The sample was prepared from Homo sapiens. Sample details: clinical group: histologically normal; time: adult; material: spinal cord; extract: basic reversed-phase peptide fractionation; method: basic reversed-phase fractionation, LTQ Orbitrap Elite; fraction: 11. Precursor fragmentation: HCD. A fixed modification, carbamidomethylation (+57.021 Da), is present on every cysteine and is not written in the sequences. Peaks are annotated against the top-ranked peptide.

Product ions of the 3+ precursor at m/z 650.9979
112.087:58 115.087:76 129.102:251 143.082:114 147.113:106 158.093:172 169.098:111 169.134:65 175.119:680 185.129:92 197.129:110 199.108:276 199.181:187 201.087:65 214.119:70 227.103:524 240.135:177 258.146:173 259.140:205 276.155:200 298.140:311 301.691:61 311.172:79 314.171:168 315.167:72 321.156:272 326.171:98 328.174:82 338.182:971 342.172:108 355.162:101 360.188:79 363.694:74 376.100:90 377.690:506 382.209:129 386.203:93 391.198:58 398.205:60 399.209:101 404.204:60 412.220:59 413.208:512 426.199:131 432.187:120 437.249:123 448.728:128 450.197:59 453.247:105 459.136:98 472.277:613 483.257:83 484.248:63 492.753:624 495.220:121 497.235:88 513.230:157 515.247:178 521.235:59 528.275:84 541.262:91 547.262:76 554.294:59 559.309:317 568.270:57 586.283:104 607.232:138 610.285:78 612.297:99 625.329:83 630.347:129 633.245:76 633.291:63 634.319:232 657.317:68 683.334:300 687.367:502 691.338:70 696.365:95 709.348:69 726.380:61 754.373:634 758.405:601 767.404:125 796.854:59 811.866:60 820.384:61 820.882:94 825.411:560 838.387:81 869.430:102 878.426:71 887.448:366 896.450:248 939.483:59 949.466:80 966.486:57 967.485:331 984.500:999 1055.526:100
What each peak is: 147.113 is y1 | 276.155 is y2 | 472.277 is y4 | 559.309 is y5 | 630.347 is y6 | 687.367 is y7 | 758.405 is y8 | 887.448 is y9 | 984.500 is y10 | 492.753 is y10²⁺ | 528.275 is y11²⁺ | 201.087 is b2 | 386.203 is b4 | 515.247 is b5 | 612.297 is b6 | 683.334 is b7 | 342.172 is b7²⁺ | 754.373 is b8 | 377.690 is b8²⁺ | 825.411 is b9 | 413.208 is b9²⁺ | 896.450 is b10 | 448.728 is b10²⁺ | 967.485 is b11 | 484.248 is b11²⁺ | 129.102 is y1-H2O | 258.146 is y2-H2O | 869.430 is y9-H2O | 966.486 is y10-H2O | 311.172 is b3-H2O | 497.235 is b5-H2O | 298.140 is b6-NH3²⁺ | 404.204 is b9-H2O²⁺ | 949.466 is b11-H2O | 726.380 is a8 | 115.087 is int(AA-CO) | 143.082 is int(AA) | 169.098 is int(PA) | 169.134 is int(PV-CO) | 197.129 is int(PV) | 199.108 is int(EP-CO) | 214.119 is int(AAA) | 227.103 is int(EP) | 240.135 is int(PAA) | 315.167 is int(EKG) | 326.171 is int(PVE) | 355.162 is int(GEPA) | 382.209 is int(PAAAA) | 412.220 is int(KGEP) | 426.199 is int(PEAGA) | 453.247 is int(PAAAAA) | 513.230 is int(PEAGAS)
Leading candidate: AEKGEPAAAAAPEAGASPVEK
Estimated confidence: secure, 99%
Modifications: none; Calculated mass: 1949.9694 Da; Share of listed intensity explained: 66%; Bond coverage: 17 of 20; From protein: Myristoylated alanine-rich C-kinase substrate (MARCKS, P29966); Position in protein: 85-105; Precursor neutral mass: 1949.972 Da